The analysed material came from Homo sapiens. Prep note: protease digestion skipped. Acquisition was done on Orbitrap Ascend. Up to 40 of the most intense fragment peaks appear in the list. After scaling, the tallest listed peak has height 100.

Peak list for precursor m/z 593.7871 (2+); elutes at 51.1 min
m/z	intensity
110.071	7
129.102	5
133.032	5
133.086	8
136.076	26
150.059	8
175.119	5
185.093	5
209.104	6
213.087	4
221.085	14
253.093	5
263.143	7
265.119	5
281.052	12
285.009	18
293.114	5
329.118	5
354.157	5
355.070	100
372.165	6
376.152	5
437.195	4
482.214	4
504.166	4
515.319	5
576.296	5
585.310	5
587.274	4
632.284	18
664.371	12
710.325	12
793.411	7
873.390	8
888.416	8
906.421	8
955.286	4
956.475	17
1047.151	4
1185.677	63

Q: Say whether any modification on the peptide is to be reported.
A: No modifications to list.

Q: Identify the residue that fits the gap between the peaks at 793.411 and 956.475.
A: Observed difference: 163.064. Matching residue: tyrosine (Y). Residue mass: 163.063.

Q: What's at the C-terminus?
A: M, that is, methionine.

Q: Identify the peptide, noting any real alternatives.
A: ETYETKTALM (secure)

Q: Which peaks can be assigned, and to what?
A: [(150.059, "y1"), (263.143, "y2"), (664.371, "y6"), (793.411, "y7"), (956.475, "y8"), (213.087, "b2-18"), (376.152, "b3-18"), (906.421, "b8-18"), (136.076, "immonium Y")]

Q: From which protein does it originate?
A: SUN domain-containing protein 1 (SUN1, O94901), residues 632 to 641.

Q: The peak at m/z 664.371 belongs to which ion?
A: What appears at m/z 664.371 is y6, namely the last 6 residues (TKTALM), charge 1+.

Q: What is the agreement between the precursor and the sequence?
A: Calc. m/z 593.7866, error +0.8 ppm.